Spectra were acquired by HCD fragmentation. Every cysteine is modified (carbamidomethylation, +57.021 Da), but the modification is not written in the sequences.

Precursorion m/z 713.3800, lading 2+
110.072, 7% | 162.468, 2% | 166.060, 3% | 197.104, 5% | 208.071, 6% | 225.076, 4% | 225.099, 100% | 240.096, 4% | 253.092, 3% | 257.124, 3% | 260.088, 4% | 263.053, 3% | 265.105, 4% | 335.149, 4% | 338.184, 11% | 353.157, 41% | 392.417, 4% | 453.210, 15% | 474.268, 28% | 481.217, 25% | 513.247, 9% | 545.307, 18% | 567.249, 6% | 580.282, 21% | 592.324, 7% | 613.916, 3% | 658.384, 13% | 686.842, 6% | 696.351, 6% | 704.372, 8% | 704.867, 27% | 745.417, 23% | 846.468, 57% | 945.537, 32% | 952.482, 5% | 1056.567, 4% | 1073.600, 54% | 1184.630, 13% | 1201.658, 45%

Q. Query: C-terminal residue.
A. Arginine, written R.

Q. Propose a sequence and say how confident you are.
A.
1) SHQQVTSLAPTTR	very strong, 99%

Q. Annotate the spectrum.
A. 225.099 is b2, 846.468 is y8, 1073.600 is y10, 1201.658 is y11, 353.157 is b3, 945.537 is y9, 474.268 is y4, 704.867 is p-NH3++, 481.217 is b4, 745.417 is y7, 580.282 is b5, 545.307 is y5, 1184.630 is y11-NH3, 658.384 is y6, 704.372 is p-H2O++, 110.072 is imm(H), 592.324 is y11-H2O++, 952.482 is b9, 197.104 is a2, 335.149 is b3-H2O, 1056.567 is y10-NH3, 257.124 is internal QQ

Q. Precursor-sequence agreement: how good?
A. Error in ppm: +5.8 (calculated m/z 713.3759).

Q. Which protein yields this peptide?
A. Synaptotagmin-3 (SYT3, Q9BQG1), residues 213 to 225.